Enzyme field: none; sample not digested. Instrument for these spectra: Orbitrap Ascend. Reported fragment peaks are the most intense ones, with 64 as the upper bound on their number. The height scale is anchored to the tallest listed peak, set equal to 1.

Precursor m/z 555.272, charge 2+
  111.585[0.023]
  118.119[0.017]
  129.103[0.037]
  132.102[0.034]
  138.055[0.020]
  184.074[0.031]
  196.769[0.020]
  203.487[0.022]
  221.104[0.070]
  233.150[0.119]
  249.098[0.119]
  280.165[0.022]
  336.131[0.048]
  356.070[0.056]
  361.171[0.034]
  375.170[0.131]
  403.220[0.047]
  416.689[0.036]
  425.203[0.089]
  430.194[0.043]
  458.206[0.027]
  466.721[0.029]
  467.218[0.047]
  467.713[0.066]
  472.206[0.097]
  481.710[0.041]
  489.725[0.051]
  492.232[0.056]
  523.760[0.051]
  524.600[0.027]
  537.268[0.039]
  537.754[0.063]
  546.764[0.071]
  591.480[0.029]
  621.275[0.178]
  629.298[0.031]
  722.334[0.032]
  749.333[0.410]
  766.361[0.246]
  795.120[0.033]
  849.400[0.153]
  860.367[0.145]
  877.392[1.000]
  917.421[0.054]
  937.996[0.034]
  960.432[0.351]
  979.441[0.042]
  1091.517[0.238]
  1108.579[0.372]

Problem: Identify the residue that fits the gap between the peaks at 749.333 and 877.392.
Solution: The peaks are 128.059 apart, matching glutamine (Q) with residue mass 128.059.

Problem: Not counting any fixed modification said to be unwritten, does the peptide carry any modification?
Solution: Yes, the peptide has cyclisation to pyroglutamate on the N-terminus.

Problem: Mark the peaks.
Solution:
- y1, 132.102
- y2, 233.150
- b2, 249.098
- b3, 336.131
- b4, 492.232
- b5, 621.275
- b6, 749.333
- b6^2+, 375.170
- b7, 877.392
- b8^2+, 489.725
- b7-NH3, 860.367
- b7-H2O^2+, 430.194
- b8-H2O, 960.432
- a2, 221.104
- a7, 849.400

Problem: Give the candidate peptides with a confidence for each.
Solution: [Gln->pyro-Glu]-QHSREQQTL
Assignment confidence: very strong
Alternatives: none

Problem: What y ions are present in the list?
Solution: y1 and y2.